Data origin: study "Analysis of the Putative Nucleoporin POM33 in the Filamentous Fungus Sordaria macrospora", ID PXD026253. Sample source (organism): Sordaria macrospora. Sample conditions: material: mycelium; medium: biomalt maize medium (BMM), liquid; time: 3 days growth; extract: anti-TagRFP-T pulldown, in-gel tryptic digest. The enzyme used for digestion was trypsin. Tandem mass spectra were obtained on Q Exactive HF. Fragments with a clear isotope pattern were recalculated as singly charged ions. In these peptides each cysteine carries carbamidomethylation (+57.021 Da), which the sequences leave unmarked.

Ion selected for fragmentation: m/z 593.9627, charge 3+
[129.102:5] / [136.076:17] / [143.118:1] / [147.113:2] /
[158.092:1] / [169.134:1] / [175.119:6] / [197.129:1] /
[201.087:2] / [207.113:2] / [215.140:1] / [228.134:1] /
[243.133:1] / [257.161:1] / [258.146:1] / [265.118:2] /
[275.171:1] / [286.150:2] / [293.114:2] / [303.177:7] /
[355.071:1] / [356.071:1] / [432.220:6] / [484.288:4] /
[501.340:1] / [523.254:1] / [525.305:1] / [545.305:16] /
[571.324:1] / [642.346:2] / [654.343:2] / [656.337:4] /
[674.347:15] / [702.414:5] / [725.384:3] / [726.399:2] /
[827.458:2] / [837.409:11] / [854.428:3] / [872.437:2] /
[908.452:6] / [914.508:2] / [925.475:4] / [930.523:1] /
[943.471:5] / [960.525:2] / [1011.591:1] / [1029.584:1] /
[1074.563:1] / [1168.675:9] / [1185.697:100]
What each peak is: y1 +R at 175.119 | y2 +Q at 303.177 | y3 +E at 432.220 | y4 +L at 545.305 | y5 +E at 674.347 | y6 +Y at 837.409 | y7 +A at 908.452 | b8 at 872.437 | b9 +A at 943.471 | y1-NH3 at 158.092 | y2-NH3 at 286.150 | y5-H2O at 656.337 | b5-H2O at 525.305 | b6-H2O at 654.343 | b7-H2O at 725.384 | b8-H2O at 854.428 | EA internal at 201.087 | LE-CO internal at 215.140 | LE internal at 243.133 | YE-CO internal at 265.118 | YE internal at 293.114 | imm. Y at 136.076
Candidates, best first:
- ETAKLEAEAYELEQR: 99%
Modifications: none | Mass error: -1.3 ppm | Explained intensity: 42% | Cleavages seen: 7 of 14 | From protein: ATP synthase subunit 4 (SMACR_00437, A0A8S8ZMA4) | Position in protein: 162-176 | Species: Sordaria macrospora | Order not fixed by the main ion series: E1-E8